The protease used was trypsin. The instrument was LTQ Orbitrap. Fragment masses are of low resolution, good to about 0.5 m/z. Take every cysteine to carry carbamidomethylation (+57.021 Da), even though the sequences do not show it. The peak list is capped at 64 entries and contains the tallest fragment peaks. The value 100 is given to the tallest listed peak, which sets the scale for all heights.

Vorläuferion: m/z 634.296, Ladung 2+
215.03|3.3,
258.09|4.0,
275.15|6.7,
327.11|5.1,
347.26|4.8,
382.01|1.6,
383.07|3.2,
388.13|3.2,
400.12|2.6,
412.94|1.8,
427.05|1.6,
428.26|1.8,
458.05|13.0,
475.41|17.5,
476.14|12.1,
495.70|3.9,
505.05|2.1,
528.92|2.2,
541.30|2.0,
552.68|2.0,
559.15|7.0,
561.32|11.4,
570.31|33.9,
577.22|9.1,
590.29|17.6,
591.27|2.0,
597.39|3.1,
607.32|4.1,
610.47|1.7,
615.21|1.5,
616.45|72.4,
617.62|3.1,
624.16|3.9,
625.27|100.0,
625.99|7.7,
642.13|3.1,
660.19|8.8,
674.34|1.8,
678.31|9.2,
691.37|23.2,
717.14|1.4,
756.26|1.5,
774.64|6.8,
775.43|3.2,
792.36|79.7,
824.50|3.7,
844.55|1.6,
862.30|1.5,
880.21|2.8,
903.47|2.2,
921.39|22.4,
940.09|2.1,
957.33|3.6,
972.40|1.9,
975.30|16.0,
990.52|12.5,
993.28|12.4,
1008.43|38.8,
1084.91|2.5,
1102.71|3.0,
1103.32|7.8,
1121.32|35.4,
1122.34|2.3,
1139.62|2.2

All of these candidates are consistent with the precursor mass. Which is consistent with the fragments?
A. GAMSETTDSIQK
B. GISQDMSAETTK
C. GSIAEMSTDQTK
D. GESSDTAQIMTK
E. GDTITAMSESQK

A, i.e. GAMSETTDSIQK.

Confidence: 0.99
Peak annotations: 258.09 [y(2)-17]; 275.15 [y(2)]; 388.13 [y(3)]; 458.05 [b(5)-18]; 475.41 [y(4)]; 476.14 [b(5)]; 559.15 [b(6)-18]; 561.32 [y(10)-18^2+]; 570.31 [y(10)^2+]; 577.22 [b(6)]; 590.29 [y(5)]; 591.27 [y(5) M+1]; 625.27 [p-18^2+]; 660.19 [b(7)-18]; 678.31 [b(7)]; 691.37 [y(6)]; 792.36 [y(7)]; 862.30 [b(9)-18]; 880.21 [b(9)]; 903.47 [y(8)-18]; 921.39 [y(8)]; 975.30 [b(10)-18]; 990.52 [y(9)-18]; 993.28 [b(10)]; 1008.43 [y(9)]; 1121.32 [b(11)]; 1122.34 [b(11) M+1]; 1139.62 [y(10)]